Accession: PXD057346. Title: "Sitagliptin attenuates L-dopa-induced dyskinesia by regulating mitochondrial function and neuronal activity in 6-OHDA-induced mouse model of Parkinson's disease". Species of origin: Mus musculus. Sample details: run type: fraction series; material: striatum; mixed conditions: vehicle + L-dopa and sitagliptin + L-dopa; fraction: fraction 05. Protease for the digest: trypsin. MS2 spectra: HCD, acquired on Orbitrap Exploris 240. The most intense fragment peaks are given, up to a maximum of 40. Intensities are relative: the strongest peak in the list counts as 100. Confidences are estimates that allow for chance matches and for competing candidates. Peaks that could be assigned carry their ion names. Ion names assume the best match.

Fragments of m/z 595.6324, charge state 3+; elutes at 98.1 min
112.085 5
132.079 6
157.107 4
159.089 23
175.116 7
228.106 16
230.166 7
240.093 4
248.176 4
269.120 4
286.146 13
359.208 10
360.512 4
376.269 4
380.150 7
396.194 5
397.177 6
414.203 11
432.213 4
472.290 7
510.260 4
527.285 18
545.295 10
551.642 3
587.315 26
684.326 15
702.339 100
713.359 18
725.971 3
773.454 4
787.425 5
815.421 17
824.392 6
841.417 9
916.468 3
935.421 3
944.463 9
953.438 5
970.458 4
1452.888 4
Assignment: no reliable match